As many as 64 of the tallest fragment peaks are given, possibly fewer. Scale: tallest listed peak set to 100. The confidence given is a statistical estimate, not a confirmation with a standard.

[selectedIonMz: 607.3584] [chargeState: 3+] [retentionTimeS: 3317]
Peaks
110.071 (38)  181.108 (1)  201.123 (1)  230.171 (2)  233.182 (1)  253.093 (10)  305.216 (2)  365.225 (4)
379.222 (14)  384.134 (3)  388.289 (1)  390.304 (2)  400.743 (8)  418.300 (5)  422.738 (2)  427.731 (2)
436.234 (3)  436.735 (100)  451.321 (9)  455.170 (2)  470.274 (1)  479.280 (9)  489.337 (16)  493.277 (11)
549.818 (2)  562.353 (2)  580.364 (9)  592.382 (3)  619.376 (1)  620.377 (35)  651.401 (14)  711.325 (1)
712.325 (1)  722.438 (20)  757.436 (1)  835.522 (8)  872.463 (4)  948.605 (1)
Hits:
- [TMTpro]-IAMHDIIAAEK[TMTpro] (prob. 0.99)
Mods: a TMTpro tag on the N-terminus and a TMTpro tag on K11
Monoisotopic mass: 1819.0523 Da
Mass error: +0.6 ppm
Bond coverage: 10 of 10
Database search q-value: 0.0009
From protein: DNA-dependent protein kinase catalytic subunit (PRKDC, P78527)
Species: Homo sapiens
Observed mass: 1819.053 Da
Termini: one end was not made by the enzyme
Ions assigned: 110.071 imm H; 253.093 internal-HD; 305.216 whole tag; 379.222 b4++; 384.134 internal-MHD; 390.304 a1; 418.300 b1; 427.731 b5-H2O++; 436.735 b5++; 451.321 y1; 455.170 internal-AMHD; 489.337 b2; 493.277 b6++; 549.818 b7++; 562.353 y2-H2O; 580.364 y2; 592.382 a3; 620.377 b3; 651.401 y3; 722.438 y4; 757.436 b4; 835.522 y5; 872.463 b5; 948.605 y6

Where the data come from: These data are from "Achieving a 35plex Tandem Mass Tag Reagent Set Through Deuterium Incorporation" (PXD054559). The sample originates from Homo sapiens. Digestion was done with trypsin. Ion dissociation was performed by HCD.